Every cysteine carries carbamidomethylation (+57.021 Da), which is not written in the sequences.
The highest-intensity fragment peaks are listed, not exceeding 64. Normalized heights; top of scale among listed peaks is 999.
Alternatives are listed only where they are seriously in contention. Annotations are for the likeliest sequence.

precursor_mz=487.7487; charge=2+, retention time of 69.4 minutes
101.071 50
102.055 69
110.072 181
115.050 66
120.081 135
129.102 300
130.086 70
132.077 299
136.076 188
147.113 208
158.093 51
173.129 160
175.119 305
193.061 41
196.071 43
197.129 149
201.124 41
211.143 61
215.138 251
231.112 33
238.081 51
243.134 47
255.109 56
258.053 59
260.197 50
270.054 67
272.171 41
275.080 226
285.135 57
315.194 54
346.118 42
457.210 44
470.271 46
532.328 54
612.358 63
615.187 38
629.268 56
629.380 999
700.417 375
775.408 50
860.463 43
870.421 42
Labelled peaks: 158.093 (y1-NH3); 175.119 (y1); 211.143 (internal PL); 258.053 (b2-NH3); 275.080 (b2); 315.194 (y5²⁺); 346.118 (b3); 532.328 (y4); 612.358 (y5-NH3); 629.380 (y5); 700.417 (y6)
Putative peptide: NCAPLMLR
Estimated probability: 50%
Alternative assignments: NCAPIMLR (prob. 50%)
Observed mass: 973.483 Da

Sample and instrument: Proteins were digested with trypsin. MS used: Q Exactive.